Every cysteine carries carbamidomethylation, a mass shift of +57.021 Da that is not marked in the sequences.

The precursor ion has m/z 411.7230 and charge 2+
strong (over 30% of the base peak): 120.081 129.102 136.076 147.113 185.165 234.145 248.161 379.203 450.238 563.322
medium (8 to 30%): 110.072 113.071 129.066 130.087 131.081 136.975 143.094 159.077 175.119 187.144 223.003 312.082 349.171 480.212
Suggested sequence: ASTLAMTK
Confidence in the match: 99%
Chemical formula: C34H63N9O12S; Monoisotopic mass: 821.4317 Da; From protein: Golgin subfamily A member 3 (GOLGA3, Q08378); Protein's organism: Homo sapiens; Observed mass: 821.431 Da; Order not shown by the fragments: A1-S2
Interpreted peaks: 147.11 y1 +K | 248.16 y2 +T | 379.20 y3 +M | 450.24 y4 +A | 563.32 y5 +L | 159.08 b2 +AS | 129.10 y1-H2O | 130.09 y1-NH3 | 131.08 a2

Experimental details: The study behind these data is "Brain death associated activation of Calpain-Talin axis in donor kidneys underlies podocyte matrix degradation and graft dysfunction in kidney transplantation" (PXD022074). Sampled organism(s): Homo sapiens. Conditions of this sample: run type: fraction series; material: kidney cortex biopsy, pooled; fraction: gel slice 05. enzyme=trypsin. Run on Q Exactive HF.